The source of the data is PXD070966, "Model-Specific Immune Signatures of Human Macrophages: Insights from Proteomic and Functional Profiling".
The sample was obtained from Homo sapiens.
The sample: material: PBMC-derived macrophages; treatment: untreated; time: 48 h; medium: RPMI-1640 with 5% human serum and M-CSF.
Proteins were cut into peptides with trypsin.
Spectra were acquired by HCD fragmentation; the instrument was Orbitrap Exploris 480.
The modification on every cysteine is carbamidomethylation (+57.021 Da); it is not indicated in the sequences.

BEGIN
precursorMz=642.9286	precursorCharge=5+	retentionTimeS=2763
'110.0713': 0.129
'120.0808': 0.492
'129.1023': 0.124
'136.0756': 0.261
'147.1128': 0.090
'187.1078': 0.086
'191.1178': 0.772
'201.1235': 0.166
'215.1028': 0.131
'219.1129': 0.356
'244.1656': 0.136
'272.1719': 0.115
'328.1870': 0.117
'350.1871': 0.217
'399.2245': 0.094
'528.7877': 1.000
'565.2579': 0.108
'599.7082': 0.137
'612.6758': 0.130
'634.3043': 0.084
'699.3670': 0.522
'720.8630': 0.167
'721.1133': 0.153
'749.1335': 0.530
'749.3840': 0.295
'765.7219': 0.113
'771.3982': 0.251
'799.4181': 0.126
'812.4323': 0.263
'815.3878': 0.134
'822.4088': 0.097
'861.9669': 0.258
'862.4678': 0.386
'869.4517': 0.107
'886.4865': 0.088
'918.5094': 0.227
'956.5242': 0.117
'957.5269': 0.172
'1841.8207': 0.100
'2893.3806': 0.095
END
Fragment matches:
147.1128 → y1 +K
244.1656 → y2 +P
699.3670 → y7
350.1871 → y7++
812.4323 → y15++
861.9669 → y16++ +V
918.5094 → y17++ +L
612.6758 → y17+++
799.4181 → y22+++
219.1129 → b2 +AF
815.3878 → b7
129.1023 → y1-H2O
328.1870 → y3-NH3
399.2245 → y4-NH3
191.1178 → a2
201.1235 → VT internal
110.0713 → Imm-H
120.0808 → Imm-F
136.0756 → Imm-Y
862.4678 → y16++ isotope
Putative peptide: AFLM[Oxidation]QHAPANDYLVTSHIHLHVPEGATPK [0.90]
Modified residues: oxidation on M4 | Molecular formula: C145H220N40O41S | Intensity explained: 56% | Bonds covered: 8 of 28 | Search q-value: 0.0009 | Source protein: Lon protease homolog, mitochondrial (LONP1, P36776) | Taxon: Homo sapiens | Precursor neutral mass: 3209.607 Da